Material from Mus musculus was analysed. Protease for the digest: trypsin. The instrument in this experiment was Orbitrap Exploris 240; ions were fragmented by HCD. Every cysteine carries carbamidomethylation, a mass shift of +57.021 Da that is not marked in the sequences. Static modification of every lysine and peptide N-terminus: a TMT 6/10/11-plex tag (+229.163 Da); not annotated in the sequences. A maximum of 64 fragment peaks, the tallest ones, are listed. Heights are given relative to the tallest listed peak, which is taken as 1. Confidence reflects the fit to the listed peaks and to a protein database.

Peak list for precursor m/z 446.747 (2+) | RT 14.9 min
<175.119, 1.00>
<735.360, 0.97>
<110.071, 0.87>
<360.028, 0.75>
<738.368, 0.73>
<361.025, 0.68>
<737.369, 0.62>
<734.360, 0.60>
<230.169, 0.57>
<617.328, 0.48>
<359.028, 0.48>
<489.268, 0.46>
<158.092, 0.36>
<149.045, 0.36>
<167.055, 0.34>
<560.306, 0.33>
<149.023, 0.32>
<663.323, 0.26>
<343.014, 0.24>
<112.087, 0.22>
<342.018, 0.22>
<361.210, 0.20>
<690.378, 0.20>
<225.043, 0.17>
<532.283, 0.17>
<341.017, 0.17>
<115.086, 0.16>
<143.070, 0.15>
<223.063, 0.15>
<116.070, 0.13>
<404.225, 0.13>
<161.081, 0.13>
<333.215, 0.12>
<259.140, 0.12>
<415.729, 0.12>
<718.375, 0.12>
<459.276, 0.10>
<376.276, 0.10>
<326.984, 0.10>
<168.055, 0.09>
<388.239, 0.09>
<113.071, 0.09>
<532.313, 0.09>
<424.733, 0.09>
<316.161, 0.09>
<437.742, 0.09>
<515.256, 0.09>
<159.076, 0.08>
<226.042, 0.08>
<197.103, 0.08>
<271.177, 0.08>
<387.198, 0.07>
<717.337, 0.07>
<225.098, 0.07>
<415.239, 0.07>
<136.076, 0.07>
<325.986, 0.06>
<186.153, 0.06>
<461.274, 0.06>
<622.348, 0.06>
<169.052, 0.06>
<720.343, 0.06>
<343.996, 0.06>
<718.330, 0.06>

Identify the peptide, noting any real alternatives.
- MGAAASR (probable)

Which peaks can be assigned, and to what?
m/z 175.119: y1
m/z 404.225: y4
m/z 532.283: y6
m/z 361.210: b1
m/z 489.268: b3
m/z 560.306: b4
m/z 718.375: b6
m/z 158.092: y1-NH3
m/z 316.161: y3-NH3
m/z 387.198: y4-NH3
m/z 515.256: y6-NH3
m/z 333.215: a1
m/z 461.274: a3
m/z 532.313: a4
m/z 690.378: a6
m/z 437.742: precursor-H2O 2+
m/z 112.087: immonium R-NH3
m/z 230.169: intact tag

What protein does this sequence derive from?
NMDA receptor synaptonuclear signaling and neuronal migration factor (Nsmf, Q99NF2), residues 1 to 7.